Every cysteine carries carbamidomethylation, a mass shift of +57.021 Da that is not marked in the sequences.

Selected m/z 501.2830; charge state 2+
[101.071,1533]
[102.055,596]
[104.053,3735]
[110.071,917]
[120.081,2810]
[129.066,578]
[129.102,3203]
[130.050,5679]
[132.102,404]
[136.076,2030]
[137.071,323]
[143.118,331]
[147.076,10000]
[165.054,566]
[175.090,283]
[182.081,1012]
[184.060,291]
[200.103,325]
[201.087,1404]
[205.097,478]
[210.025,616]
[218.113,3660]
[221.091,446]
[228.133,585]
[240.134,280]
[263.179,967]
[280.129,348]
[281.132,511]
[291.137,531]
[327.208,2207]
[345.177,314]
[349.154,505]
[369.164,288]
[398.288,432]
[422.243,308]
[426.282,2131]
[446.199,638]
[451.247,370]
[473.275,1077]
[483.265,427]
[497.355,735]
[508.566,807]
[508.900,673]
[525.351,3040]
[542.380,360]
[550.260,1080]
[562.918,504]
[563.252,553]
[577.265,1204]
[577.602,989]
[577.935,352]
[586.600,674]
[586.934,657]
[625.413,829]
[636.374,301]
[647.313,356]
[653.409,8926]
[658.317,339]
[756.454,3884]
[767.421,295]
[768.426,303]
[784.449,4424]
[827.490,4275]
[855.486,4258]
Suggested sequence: RAVVVQMAQ
Certainty: very high, 99%
Monoisotopic mass: 1000.5488 Da
Matched intensity: 67%
Bonds covered: 5 of 8
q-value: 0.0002
Source protein: Membrane protein MLC1 (MLC1, Q15049)
Species: Homo sapiens
Fragment annotation: 147.076 [y1 +Q]; 218.113 [y2 +A]; 349.154 [y3 +M]; 426.282 [b4]; 525.351 [b5 +V]; 263.179 [b5++]; 653.409 [b6 +Q]; 784.449 [b7 +M]; 855.486 [b8 +A]; 129.066 [y1-H2O]; 130.050 [y1-NH3]; 200.103 [y2-H2O]; 201.087 [y2-NH3]; 658.317 [y6-NH3]; 767.421 [b7-NH3]; 398.288 [a4]; 497.355 [a5]; 625.413 [a6]; 756.454 [a7]; 827.490 [a8]; 228.133 [VQ internal]; 101.071 [immonium Q]; 104.053 [immonium M]

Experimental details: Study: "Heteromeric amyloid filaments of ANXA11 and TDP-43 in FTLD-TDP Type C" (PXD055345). The sample was sourced from Homo sapiens. Protein digestion was performed with chymotrypsin. Fragmentation was carried out by HCD, with Q Exactive Plus as the instrument.